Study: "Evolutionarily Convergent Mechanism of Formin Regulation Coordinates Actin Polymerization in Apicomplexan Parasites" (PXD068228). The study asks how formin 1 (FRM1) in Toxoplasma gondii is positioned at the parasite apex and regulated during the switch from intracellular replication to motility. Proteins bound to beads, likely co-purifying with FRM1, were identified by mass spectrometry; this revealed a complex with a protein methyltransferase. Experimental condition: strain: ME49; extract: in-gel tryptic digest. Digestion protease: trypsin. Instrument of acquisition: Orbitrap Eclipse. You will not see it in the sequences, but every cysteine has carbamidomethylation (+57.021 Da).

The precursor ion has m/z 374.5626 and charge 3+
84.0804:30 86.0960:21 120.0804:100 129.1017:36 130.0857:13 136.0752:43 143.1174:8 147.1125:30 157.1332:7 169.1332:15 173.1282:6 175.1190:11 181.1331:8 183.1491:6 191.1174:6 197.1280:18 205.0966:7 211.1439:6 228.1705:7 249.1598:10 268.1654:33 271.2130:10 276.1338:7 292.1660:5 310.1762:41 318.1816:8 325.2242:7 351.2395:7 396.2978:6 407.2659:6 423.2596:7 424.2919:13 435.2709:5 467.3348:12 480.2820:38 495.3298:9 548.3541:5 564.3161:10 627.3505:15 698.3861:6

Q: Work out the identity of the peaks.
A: y1 +K = 147.11 | y2 +Y = 310.18 | y3 +L = 423.26 | y4 +G = 480.28 | y5 +F = 627.35 | y6 +A = 698.39 | b2 +KV = 228.17 | b3 +P = 325.22 | b4 +V = 424.29 | b5 +A = 495.33 | y1-H2O = 129.10 | y1-NH3 = 130.09 | y2-H2O = 292.17 | b2-NH3 = 211.14 | b4-NH3 = 407.27 | a4 = 396.30 | a5 = 467.33 | int VP-CO = 169.13 | int VP = 197.13 | int FG = 205.10 | int PVA = 268.17 | int AFG = 276.13 | int VAF = 318.18 | K-NH3 immonium = 84.08 | L/I immonium = 86.10 | F immonium = 120.08 | Y immonium = 136.08

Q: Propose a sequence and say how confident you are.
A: {"KVPVAFGLYK": "secure, 99%"}

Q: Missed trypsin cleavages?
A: The peptide has 1, after K1.

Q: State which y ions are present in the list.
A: y1, y2, y3, y4, y5 and y6.

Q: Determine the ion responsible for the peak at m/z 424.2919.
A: m/z 424.2919 represents b4, namely the first 4 residues (KVPV), charge 1+.

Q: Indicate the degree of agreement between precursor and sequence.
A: The calculated value is m/z 374.5621, and the resulting error is +1.3 ppm.